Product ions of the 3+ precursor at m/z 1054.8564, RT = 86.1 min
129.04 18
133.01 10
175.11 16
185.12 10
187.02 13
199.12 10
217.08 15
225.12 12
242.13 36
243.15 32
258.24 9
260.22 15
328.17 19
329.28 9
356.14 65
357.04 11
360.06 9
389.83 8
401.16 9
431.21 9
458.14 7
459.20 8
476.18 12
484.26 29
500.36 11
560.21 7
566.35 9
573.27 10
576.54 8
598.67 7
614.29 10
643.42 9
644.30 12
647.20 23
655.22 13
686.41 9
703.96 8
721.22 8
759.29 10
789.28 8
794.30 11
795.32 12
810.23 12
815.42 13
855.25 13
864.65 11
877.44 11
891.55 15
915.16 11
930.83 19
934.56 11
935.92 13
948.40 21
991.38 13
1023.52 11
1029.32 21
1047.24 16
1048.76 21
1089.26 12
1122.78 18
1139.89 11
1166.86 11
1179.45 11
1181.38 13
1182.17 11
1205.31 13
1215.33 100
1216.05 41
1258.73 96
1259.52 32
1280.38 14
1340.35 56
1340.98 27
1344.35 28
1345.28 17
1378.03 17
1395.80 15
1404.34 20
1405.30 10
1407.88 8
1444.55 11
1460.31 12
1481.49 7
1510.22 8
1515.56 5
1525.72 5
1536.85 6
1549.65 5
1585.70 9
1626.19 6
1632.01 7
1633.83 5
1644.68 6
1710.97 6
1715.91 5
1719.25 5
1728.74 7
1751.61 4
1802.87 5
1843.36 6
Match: [Formyl]-TLLQYSPSSTNSQPWHFIVASTEEGKAR
Probability: 0.90
Calculated mass: 3161.5418 Da | Precursor error: +1.8 ppm | Intensity explained: 39% | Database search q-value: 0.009 | Measured neutral mass: 3161.547 Da | Residues the ladder does not order: T1-L3, S8-T10, N11-Q13, P14-W15, H16-I18, S21-E23, G25-A27
Peaks accounted for: {"y22²⁺": 1215.33, "y23²⁺": 1258.73, "b3": 356.14, "y24²⁺": 1340.35, "b4": 484.26, "b5": 647.20, "y9": 948.40, "y18²⁺ or y10-H2O": 1029.32, "y25²⁺": 1404.34, "a3": 328.17, "y10": 1047.24, "y1": 175.11, "b2-H2O": 225.12, "y8": 877.44, "y13": 1444.55, "y21²⁺": 1166.86, "b3 iso1": 357.04, "y15²⁺": 864.65, "y18³⁺": 686.41, "y4": 431.21, "y15³⁺": 576.54, "y5": 560.21, "b14-NH3": 1515.56}

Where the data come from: The protease here was trypsin. These are HCD spectra acquired on Orbitrap Fusion. Fragments were measured at unit resolution, so match them within 0.5 m/z.